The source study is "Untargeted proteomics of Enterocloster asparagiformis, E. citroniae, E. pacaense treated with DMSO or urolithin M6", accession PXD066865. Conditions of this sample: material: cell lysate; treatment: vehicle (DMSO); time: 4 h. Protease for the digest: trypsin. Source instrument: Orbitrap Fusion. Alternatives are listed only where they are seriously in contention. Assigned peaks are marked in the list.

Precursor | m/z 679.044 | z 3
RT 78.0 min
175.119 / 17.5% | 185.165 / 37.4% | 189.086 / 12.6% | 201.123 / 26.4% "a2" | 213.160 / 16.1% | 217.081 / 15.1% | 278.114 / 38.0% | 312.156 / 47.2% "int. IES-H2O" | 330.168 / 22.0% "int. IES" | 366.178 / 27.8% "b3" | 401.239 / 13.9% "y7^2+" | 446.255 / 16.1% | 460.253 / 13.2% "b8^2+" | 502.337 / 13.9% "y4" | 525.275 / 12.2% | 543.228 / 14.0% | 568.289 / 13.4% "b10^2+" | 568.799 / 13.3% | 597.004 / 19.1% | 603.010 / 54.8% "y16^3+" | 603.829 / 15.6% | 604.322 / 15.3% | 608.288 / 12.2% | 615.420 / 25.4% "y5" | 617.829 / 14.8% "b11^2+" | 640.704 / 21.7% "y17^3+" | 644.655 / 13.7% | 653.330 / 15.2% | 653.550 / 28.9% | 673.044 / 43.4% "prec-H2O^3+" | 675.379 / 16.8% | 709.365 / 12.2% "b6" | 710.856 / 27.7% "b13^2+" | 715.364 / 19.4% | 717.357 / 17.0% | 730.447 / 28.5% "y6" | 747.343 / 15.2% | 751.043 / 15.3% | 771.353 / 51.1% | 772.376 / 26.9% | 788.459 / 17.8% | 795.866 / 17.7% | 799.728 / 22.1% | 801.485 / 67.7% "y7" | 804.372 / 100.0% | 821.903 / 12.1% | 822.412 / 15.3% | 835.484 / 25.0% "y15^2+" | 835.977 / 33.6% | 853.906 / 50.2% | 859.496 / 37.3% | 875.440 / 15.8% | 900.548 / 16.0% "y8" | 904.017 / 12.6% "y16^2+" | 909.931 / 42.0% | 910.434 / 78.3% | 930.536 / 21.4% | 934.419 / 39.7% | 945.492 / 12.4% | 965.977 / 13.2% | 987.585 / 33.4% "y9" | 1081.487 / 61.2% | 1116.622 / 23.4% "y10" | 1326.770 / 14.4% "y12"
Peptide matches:
1) DLHTNKPIESVADLKNLK (90%)
2) DLHTNKPIESVADLKNIK (10%)
Mods: none
Calculated monoisotopic mass: 2034.1110 Da
Intensity explained: 36%
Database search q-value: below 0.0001
Measured neutral mass: 2034.110 Da
Order not shown by the fragments: T4-K6, P7-I8, K15-K18